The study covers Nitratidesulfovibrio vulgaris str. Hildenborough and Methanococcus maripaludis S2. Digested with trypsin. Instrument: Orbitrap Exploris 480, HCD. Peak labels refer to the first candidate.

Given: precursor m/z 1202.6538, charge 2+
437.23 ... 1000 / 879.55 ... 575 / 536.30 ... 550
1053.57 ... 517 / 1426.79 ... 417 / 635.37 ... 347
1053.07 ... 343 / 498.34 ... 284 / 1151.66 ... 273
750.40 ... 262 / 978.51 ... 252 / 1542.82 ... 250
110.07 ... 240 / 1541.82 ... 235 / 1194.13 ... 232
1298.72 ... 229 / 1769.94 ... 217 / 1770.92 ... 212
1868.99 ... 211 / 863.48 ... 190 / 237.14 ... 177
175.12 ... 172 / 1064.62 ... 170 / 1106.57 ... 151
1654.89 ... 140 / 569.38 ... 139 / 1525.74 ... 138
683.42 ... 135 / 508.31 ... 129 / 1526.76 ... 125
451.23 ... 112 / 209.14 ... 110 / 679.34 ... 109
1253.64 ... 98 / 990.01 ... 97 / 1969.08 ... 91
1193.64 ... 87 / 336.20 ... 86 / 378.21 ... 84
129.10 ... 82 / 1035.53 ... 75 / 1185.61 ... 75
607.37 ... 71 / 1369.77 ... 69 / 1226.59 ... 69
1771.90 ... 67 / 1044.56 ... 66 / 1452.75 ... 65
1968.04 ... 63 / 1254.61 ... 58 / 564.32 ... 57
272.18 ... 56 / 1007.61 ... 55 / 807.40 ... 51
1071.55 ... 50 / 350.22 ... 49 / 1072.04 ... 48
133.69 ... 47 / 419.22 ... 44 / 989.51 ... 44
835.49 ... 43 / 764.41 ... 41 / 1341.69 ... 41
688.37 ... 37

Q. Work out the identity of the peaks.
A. y1 175.12; y4 498.34; y5 569.38; y6 683.42; y8 879.55; y9 1007.61; y10 1064.62; y11 1151.66; y12 1298.72; y13 1369.77; y14 1426.79; y15 1541.82; y16 1654.89; y17 1769.94; y18 1868.99; y20^2 1053.07; b3 437.23; b4 536.30; b5 635.37; b6 750.40; b7 863.48; b8 978.51; b9 1035.53; b10 1106.57; b11 1253.64; b14 1525.74; y20-NH3^2 1044.56; b3-H2O 419.22; a2 272.18; a4 508.31; a5 607.37; a7 835.49; parent-H2O^2 1193.64; parent-NH3^2 1194.13; int(HV-CO) 209.14; int(HV) 237.14; int(HVV) 336.20; int(LHV) 350.22; int(HVVD) 451.23; H immonium 110.07; y20^2 13C 1053.57; y15 13C 1542.82

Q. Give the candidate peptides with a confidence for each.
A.
- WLHVVDLDGAFSGQPVNAPLIR [0.99]